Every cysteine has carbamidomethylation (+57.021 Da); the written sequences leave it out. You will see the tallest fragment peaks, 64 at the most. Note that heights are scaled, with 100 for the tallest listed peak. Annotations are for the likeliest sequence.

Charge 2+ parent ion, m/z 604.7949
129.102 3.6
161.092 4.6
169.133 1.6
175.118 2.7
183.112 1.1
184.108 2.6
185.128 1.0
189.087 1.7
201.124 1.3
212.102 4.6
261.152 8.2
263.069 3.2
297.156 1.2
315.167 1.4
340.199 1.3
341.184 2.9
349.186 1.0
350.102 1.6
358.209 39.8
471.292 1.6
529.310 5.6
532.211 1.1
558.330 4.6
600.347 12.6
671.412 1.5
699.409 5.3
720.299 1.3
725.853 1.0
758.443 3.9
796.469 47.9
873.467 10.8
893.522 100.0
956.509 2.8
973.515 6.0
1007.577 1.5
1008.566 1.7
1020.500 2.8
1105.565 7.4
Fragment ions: 261.152 (y2 +NK), 358.209 (y3 +P), 471.292 (y4 +I), 558.330 (y5 +S), 671.412 (y6 +L), 758.443 (y7 +S), 873.467 (y8 +D), 1020.500 (y9 +M(+15.99)), 189.087 (b2 +TS), 129.102 (y1-H2O), 340.199 (y3-H2O), 341.184 (y3-NH3), 956.509 (y9-CH4SO), 720.299 (b7-H2O), 161.092 (a2), 350.102 (int SM(+15.99)D)
Best candidate: TSM(+15.99)DSLSIPNK, 0.99
Chemical formula: C49H85N13O20S; Monoisotopic mass: 1207.5755 Da; Precursor mass error: -0.2 ppm; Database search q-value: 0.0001; From protein: DNA ligase 1 isoform X1 (LOC113501346, A0A7E5WDK9); Position in protein: 401-411; Taxon: Trichoplusia ni; Observed mass: 1207.575 Da; Order not shown by the fragments: T1-S2, N10-K11

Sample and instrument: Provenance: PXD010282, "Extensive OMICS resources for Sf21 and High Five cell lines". The study's record names Spodoptera frugiperda and Trichoplusia ni. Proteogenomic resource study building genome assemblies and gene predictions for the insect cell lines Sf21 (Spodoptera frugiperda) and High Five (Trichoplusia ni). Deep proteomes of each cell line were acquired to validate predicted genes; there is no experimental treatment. Recorded for this sample: strain: High Five; material: cells; extract: tryptic peptides, high pH reversed-phase prefractionated; method: MaxQuant Andromeda peak list, HCD FTMS. Proteolysis: trypsin. Where isotope peaks gave a fragment's charge, it was converted to its singly charged m/z.